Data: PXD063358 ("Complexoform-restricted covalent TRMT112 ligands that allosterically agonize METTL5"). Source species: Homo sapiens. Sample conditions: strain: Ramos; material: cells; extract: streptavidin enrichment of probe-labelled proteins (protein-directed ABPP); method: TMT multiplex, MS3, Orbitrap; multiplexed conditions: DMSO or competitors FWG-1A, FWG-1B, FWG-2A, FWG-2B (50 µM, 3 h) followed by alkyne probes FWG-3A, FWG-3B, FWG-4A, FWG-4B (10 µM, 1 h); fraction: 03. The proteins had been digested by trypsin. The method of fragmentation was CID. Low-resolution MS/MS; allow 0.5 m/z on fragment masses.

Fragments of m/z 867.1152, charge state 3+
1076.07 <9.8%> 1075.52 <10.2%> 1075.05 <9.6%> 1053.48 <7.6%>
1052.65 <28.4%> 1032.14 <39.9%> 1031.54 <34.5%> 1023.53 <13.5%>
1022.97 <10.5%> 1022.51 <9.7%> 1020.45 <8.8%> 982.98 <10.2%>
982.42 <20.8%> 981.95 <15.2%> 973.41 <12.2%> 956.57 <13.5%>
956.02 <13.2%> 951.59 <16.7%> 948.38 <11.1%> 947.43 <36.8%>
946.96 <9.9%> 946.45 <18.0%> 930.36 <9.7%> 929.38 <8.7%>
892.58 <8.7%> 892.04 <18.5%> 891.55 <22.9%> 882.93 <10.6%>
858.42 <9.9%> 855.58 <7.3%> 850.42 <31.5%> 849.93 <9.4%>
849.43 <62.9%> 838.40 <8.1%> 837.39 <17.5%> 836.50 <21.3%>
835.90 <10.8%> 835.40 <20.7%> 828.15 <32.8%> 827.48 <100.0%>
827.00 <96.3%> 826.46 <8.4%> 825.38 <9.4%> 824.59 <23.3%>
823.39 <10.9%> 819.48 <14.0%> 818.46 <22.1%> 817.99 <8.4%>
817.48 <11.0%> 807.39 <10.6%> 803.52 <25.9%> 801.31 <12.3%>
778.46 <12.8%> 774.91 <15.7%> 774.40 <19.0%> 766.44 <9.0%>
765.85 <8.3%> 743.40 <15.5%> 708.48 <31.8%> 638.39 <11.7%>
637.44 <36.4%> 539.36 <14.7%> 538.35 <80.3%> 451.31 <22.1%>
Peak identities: {"451.31": "y1", "538.35": "y2", "637.44": "y3", "708.48": "y4", "836.50": "y5", "951.59": "y6", "1052.65": "y7", "778.46": "y9^2", "827.48": "y10^2", "891.55": "y11^2", "956.02": "y12^2", "947.43": "b8", "774.40": "b11^2", "946.45": "b14^2", "981.95": "b15^2", "1031.54": "b16^2", "1075.05": "b17^2", "801.31": "b7-NH3", "929.38": "b8-H2O", "930.36": "b8-NH3", "539.36": "y2+i", "638.39": "y3+i", "948.38": "b8+i", "1053.48": "y7+i"}
Likeliest peptide: SQSEEQEEPAK(tmtpro)TDQAVSK(tmtpro)
Chance of being right: 99%
PTMs: a TMTpro tag on K11 and a TMTpro tag on K18
Molecular formula: C96[13C]14H181N25[15N]4O42
Calculated mass: 2598.3270 Da
Explained intensity: 46%
Bond coverage: 11 of 17
From protein: Calcium-independent phospholipase A2-gamma (PNPLA8, Q9NP80)
Residues whose order the peaks leave open: S1-Q6, A10-K11